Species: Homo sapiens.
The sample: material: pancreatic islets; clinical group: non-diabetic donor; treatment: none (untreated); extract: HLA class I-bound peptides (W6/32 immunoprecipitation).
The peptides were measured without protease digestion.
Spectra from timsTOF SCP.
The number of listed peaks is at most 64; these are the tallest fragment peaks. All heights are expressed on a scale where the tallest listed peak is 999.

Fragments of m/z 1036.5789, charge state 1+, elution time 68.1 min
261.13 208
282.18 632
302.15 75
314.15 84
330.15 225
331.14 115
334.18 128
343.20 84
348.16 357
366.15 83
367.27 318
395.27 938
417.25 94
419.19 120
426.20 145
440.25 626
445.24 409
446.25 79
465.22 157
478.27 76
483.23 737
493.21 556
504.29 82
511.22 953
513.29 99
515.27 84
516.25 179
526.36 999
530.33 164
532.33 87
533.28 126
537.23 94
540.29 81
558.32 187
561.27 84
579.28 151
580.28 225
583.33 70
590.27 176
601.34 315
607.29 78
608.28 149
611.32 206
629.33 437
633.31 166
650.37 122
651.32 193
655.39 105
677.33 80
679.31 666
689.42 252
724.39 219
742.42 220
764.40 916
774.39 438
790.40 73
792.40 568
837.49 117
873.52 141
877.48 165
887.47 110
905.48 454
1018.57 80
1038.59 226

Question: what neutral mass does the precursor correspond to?
Result 1035.572 Da; calc: (m/z − 1.00728) × 1.

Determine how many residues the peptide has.
9 residues.

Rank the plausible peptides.
- YPSYPALII | confident, 99%

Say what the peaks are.
526.36 [y5], 511.22 [b4], 395.27 [int(PALI)], 764.40 [a7], 483.23 [a4], 679.31 [b6], 282.18 [int(PAL)], 792.40 [b7], 493.21 [b4-H2O], 905.48 [b8], 774.39 [b7-H2O], 629.33 [int(PSYPAL)], 445.24 [int(YPAL)], 348.16 [b3], 689.42 [y6], 580.28 [a5], 651.32 [a6], 516.25 [int(PSYPA)], 590.27 [b5-H2O], 877.48 [a8], 608.28 [b5], 873.52 [y8], 419.19 [int(SYPA)], 887.47 [b8-H2O], 1018.57 [precursor-H2O], 446.25 [int(YPAL)+i]

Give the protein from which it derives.
Peregrin (BRPF1, P55201), residues 1096 to 1104; it is shared, with other genes numbering 2.

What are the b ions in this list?
b3, b4, b5, b6, b7 and b8.